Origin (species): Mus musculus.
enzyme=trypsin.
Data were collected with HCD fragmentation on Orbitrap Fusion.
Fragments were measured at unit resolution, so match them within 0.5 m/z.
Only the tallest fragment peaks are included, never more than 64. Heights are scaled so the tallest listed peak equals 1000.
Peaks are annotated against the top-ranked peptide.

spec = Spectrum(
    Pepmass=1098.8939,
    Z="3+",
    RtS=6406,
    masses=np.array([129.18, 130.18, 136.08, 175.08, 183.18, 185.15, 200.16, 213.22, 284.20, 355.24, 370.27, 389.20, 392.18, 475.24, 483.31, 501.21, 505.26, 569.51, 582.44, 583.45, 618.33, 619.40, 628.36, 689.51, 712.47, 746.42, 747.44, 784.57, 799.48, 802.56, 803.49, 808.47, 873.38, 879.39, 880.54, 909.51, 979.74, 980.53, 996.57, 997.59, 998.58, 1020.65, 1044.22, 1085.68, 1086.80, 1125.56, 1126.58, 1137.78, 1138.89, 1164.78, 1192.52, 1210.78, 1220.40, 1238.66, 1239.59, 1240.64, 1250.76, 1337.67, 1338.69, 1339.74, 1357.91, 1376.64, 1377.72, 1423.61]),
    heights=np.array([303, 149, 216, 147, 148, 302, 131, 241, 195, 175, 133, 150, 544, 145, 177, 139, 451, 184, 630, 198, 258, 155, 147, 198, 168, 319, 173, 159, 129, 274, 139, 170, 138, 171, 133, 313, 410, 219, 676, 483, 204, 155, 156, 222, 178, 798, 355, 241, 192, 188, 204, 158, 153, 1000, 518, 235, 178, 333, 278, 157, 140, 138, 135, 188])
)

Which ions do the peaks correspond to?
175.08: y1 +R
392.18: y3 +CN
505.26: y4 +L
618.33: y5 +L
746.42: y6 +Q
909.51: y7 +Y
996.57: y8 +S
1125.56: y9 +E
1238.66: y10 +L
1337.67: y11 +V
213.22: b2 +LV
284.20: b3 +A
355.24: b4 +A
483.31: b5 +K
582.44: b6 +V
1137.78: b12
569.51: b12^2
1250.76: b13 +L
784.57: b16^2 +TSE
979.74: b19^2 +FNE
1085.68: b21^2 +VL
185.15: a2
136.08: immonium Y
583.45: b6+i
747.44: y6+i
997.59: y8+i
1126.58: y9+i
1138.89: b12+i
1239.59: y10+i
1338.69: y11+i

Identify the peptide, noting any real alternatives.
LVAAKVPSGGQELTSEFNEVLESYQLLCNR
Assignment confidence: secure

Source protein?
Utrophin (Utrn, E9Q6R7), residues 1191 to 1220.

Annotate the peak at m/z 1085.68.
mz=1085.68; ion=b21^2; description=the first 21 residues (LVAAKVPSGGQELTSEFNEVL), charge 2+

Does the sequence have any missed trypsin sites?
1, on the C-terminal side of K5.

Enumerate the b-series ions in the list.
b2, b3, b4, b5, b6, b12, b13, b16, b19 and b21.